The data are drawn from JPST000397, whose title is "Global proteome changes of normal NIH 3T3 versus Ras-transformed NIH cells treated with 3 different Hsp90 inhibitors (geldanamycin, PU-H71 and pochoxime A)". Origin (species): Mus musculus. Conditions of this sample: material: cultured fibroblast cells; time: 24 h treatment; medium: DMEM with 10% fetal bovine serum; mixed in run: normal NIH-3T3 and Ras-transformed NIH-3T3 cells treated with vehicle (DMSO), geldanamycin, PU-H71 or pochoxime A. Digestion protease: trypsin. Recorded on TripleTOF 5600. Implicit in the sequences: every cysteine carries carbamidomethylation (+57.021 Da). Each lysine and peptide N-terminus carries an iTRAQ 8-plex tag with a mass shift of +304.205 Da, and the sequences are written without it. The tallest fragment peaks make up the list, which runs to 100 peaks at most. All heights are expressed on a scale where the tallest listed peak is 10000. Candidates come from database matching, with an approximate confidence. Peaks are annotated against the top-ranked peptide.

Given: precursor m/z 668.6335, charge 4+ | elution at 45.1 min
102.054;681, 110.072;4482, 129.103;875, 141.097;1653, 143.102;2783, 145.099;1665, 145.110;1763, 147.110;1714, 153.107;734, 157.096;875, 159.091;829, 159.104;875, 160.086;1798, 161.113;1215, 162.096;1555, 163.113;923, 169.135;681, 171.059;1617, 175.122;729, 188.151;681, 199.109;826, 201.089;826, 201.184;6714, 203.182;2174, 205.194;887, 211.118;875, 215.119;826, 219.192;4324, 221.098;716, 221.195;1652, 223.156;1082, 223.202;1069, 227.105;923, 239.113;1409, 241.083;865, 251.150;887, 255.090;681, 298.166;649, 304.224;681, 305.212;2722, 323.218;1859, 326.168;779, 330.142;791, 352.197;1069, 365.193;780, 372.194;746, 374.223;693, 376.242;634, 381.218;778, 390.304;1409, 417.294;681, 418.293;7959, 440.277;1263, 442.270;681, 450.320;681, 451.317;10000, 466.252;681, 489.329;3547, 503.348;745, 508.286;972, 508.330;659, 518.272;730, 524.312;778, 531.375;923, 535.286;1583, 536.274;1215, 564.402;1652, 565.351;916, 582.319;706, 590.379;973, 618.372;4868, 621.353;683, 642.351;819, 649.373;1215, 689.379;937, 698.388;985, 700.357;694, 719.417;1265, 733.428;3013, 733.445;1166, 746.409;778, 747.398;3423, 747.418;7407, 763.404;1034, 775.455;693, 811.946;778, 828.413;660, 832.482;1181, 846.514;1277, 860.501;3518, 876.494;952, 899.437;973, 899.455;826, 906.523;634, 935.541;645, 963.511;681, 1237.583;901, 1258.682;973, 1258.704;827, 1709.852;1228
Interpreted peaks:
| m/z | ion |
|---|---|
| 102.054 | Imm-E |
| 110.072 | Imm-H |
| 305.212 | tag ion |
| 352.197 | int. LTH |
| 365.193 | int. HLN |
| 390.304 | a1 |
| 418.293 | b1 |
| 451.317 | y1 |
| 489.329 | b2 |
| 564.402 | y2 |
| 590.379 | a3 |
| 618.372 | b3 |
| 689.379 | b10-H2O^2 |
| 698.388 | b10^2 |
| 719.417 | a4 |
| 747.418 | b4 |
| 775.455 | y4-NH3 |
| 811.946 | b12^2 |
| 832.482 | y5-NH3 |
| 860.501 | b5 |
| 906.523 | y14^2 |
| 1258.704 | b9 |
Top candidate: LAEELPSLTHLNLSGNNLK 99%
Modified residues: only the fixed ones
Chemical formula: C104[13C]14H199N31[15N]2O36
Mass error: -4.4 ppm
Share of listed intensity explained: 39%
Protein: Acidic leucine-rich nuclear phosphoprotein 32 family member B (Anp32b, Q9EST5)
Residues: 83-101
Taxon: Mus musculus
Stretches of unproven order: P6-T9, L11-N12, L13-N17